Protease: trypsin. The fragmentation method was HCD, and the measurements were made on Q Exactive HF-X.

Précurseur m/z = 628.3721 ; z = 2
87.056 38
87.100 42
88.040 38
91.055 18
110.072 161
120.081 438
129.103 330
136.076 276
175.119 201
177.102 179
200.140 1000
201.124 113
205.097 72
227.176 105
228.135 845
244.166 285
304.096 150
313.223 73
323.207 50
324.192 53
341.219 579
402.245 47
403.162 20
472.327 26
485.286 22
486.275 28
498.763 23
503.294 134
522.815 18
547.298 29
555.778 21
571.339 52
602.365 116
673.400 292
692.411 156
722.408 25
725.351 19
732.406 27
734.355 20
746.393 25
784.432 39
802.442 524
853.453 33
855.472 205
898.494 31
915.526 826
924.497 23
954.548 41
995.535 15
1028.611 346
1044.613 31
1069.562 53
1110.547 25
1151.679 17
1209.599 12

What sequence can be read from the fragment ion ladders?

With a charge of 2+, the precursor at m/z 628.3721 amounts to 1254.730 Da as a neutral molecule.

y ladder, read from the C-terminal end, beginning with water plus a proton (19.018):
y1 175.119: +156.101 = R
y3 402.245: +227.126 = perhaps A + R, or L/I + N, or Q + V (order unknown)
y4 503.294: +101.049 = T
y5 602.365: +99.071 = V
y6 673.400: +71.035 = A
y7 802.442: +129.042 = E
y8 915.526: +113.084 = L/I
y9 1028.611: +113.085 = L/I
From the last y ion to the intact peptide (MH+): 227.13 = perhaps A + R, or L/I + N, or Q + V (order unknown)

The b ions, taken from the N-terminus, build up from a proton (1.007):
b2 228.135: +227.128 = perhaps A + R, or L/I + N, or Q + V (order unknown)
b3 341.219: +113.084 = L/I

Result: (227.128 Da)LLEAVT(227.126 Da)R, incomplete where a mass is shown. Any L could be I.

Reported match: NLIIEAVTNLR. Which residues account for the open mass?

The gap of 227.128 is NL, calculated 227.127.
The gap of 227.126 is NL, calculated 227.127.
The whole peptide comes to 1254.730 Da, against 1254.730 measured.

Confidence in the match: 99%
Labelled peaks: a2 at 200.140 | b2 at 228.135 | y8 at 915.526 | b3 at 341.219 | y7 at 802.442 | y9 at 1028.611 | y6 at 673.400 | y1 at 175.119 | y4 at 503.294 | y5 at 602.365 | internal-VT at 201.124 | internal-LI at 227.176 | a3 at 313.223 | b3-NH3 at 324.192 | b3-H2O at 323.207 | y3 at 402.245 | y7-H2O at 784.432 | a1 at 87.056 | y8-NH3 at 898.494 | y4-H2O at 485.286
Likely also present: GMDVYGYLLAR/2 at m/z 629.32, with b3 at 304.096 | b4 at 403.162 | y4 at 472.327 | y6 at 692.411 | y7 at 855.472 | y8 at 954.548 | y9 at 1069.562